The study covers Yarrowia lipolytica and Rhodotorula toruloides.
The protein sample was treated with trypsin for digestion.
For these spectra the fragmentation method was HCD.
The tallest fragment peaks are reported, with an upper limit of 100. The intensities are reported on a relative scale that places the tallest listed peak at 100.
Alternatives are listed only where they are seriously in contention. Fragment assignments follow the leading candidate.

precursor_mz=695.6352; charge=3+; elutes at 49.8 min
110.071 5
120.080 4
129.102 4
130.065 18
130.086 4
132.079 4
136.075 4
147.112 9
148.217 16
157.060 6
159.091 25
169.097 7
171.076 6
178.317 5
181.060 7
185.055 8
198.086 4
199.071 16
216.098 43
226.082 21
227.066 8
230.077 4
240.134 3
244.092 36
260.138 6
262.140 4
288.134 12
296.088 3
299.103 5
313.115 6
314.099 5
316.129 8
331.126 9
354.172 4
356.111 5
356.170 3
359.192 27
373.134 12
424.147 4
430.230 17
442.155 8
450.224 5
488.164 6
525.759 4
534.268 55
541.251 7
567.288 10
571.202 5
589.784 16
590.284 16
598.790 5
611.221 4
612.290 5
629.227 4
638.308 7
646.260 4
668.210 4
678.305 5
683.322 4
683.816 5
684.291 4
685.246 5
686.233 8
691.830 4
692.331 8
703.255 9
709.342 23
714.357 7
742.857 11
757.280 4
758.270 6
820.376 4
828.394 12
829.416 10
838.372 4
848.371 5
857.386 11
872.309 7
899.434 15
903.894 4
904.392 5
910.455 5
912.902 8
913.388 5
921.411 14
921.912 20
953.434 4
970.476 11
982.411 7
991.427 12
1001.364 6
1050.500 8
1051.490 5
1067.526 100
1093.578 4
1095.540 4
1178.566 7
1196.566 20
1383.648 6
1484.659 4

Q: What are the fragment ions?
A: H immonium 110.07, F immonium 120.08, y1-H2O 129.10, y1-NH3 130.09, y1 147.11, W immonium 159.09, internal-PA 169.10, a2 216.10, b2-H2O 226.08, b2-NH3 227.07, internal-DN 230.08, internal-PAA 240.13, b2 244.09, internal-TW-CO 260.14, y2 262.14, internal-TW 288.13, internal-DNT-H2O 313.12, internal-WE 316.13, internal-DNT 331.13, b3-NH3 356.11, internal-FHA 356.17, y3 359.19, b3 373.13, y4 430.23, y8^2+ 450.22, b4 488.16, y10-NH3^2+ 525.76, y10^2+ 534.27, y5 567.29, y11-H2O^2+ 589.78, y11-NH3^2+ 590.28, y11^2+ 598.79, internal-PAANFH 638.31, y12-NH3^2+ 683.32, b6-H2O 685.25, b6-NH3 686.23, y12^2+ 691.83, b6 703.26, y6 714.36, y7 828.39, y15-NH3^2+ 848.37, b7-NH3 872.31, y8 899.43, y16-NH3^2+ 912.90, y16^2+ 921.41, y16^2+ isotope 921.91, y9 970.48, y10-NH3 1050.50, y10 1067.53, y11-H2O 1178.57, y11 1196.57

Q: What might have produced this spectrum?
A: NEEDNTWEPAANFHAPDK (high)

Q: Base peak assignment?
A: Assignment for m/z 1067.526: y10, i.e. the last 10 residues (PAANFHAPDK), charge 1+.

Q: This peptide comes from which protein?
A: BY PROTMAP: gi|472580654|gb|EMS18438.1| Chromo domain containing protein [Rhodosporidium toruloides NP11] gi|647397141|emb|CDR39941.1| RHTO0S04e12310g1_1 [Rhodosporidium toruloides] (FGENESH: predicted gene_8.484, A0A0K3CIL0, Rhodotorula toruloides), residues 40 to 57.

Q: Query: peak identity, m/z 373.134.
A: It is b3 at m/z 373.134: the first 3 residues (NEE), charge 1+.